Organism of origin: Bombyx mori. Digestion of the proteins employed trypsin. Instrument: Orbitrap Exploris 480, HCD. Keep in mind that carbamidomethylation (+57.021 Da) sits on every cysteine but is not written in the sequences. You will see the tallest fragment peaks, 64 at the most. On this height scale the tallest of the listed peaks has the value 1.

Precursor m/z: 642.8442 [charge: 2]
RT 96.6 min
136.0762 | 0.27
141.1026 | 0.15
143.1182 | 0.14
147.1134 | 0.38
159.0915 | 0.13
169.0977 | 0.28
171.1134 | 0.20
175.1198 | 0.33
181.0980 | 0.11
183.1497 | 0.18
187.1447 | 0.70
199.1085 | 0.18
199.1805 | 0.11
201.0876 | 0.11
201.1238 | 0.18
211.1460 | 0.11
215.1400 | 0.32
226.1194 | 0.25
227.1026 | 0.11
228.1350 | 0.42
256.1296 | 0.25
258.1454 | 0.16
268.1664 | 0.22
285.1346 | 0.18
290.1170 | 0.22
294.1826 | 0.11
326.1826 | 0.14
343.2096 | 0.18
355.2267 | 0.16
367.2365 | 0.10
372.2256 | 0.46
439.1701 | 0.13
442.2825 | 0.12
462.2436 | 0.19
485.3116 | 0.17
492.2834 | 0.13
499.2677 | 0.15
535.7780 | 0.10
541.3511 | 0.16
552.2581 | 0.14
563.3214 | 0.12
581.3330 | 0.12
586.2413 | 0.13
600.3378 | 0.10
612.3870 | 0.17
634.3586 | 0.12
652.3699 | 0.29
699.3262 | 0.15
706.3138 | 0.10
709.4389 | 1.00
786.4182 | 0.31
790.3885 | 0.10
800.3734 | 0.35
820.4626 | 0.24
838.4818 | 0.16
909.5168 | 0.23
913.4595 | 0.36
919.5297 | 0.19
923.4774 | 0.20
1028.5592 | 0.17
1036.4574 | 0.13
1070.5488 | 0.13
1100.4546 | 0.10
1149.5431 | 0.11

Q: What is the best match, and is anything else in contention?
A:
1) TLFHWDLPQK (0.99)

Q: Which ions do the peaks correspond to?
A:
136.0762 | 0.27 [unknown]
141.1026 | 0.15 [unknown]
143.1182 | 0.14 [unknown]
147.1134 | 0.38 [y1]
159.0915 | 0.13 [imm. W]
169.0977 | 0.28 [unknown]
171.1134 | 0.20 [unknown]
175.1198 | 0.33 [unknown]
181.0980 | 0.11 [unknown]
183.1497 | 0.18 [unknown]
187.1447 | 0.70 [a2]
199.1085 | 0.18 [unknown]
199.1805 | 0.11 [unknown]
201.0876 | 0.11 [unknown]
201.1238 | 0.18 [unknown]
211.1460 | 0.11 [unknown]
215.1400 | 0.32 [b2]
226.1194 | 0.25 [unknown]
227.1026 | 0.11 [unknown]
228.1350 | 0.42 [unknown]
256.1296 | 0.25 [unknown]
258.1454 | 0.16 [y2-NH3]
268.1664 | 0.22 [unknown]
285.1346 | 0.18 [unknown]
290.1170 | 0.22 [unknown]
294.1826 | 0.11 [unknown]
326.1826 | 0.14 [unknown]
343.2096 | 0.18 [unknown]
355.2267 | 0.16 [unknown]
367.2365 | 0.10 [unknown]
372.2256 | 0.46 [y3]
439.1701 | 0.13 [unknown]
442.2825 | 0.12 [unknown]
462.2436 | 0.19 [y7^2]
485.3116 | 0.17 [y4]
492.2834 | 0.13 [unknown]
499.2677 | 0.15 [b4]
535.7780 | 0.10 [y8^2]
541.3511 | 0.16 [unknown]
552.2581 | 0.14 [int(HWDL)]
563.3214 | 0.12 [unknown]
581.3330 | 0.12 [unknown]
586.2413 | 0.13 [int(FHWD)]
600.3378 | 0.10 [y5]
612.3870 | 0.17 [unknown]
634.3586 | 0.12 [unknown]
652.3699 | 0.29 [unknown]
699.3262 | 0.15 [unknown]
706.3138 | 0.10 [unknown]
709.4389 | 1.00 [unknown]
786.4182 | 0.31 [y6]
790.3885 | 0.10 [unknown]
800.3734 | 0.35 [b6]
820.4626 | 0.24 [unknown]
838.4818 | 0.16 [unknown]
909.5168 | 0.23 [unknown]
913.4595 | 0.36 [b7]
919.5297 | 0.19 [unknown]
923.4774 | 0.20 [y7]
1028.5592 | 0.17 [unknown]
1036.4574 | 0.13 [unknown]
1070.5488 | 0.13 [y8]
1100.4546 | 0.10 [unknown]
1149.5431 | 0.11 [unknown]